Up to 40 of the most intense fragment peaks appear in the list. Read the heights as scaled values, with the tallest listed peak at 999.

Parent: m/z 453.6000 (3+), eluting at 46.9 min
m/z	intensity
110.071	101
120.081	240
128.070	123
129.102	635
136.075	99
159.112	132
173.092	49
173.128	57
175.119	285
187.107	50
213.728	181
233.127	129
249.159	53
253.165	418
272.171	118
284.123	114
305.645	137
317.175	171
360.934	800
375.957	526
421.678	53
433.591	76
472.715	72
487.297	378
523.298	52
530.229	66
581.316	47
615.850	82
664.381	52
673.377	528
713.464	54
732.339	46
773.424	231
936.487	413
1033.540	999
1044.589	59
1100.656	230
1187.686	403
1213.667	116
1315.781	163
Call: KSVSLK[Carbamyl]WSKPR (prob. 0.85)
PTMs: carbamylation on K6
Error: -3.6 ppm
Organism: Mus musculus
Measured neutral mass: 1357.778 Da
Residues the ladder does not order: S2-V3, S4-K6, S8-K9
Marked peaks: y_1 (175.12); y_2 (272.17); y_4 (487.30); y_5 (673.38); y_8 (1044.59); y_10(2+) (615.85); y_10-NH3 (1213.67); b_5-H2O(2+) (249.16)

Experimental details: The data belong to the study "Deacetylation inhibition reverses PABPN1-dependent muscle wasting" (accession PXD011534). The specimen is from Mus musculus. The sample: genotype: PABPN1 knockdown (shRNA); extract: acetyl-lysine peptide enrichment. Protease used: trypsin. Data acquired on Q Exactive.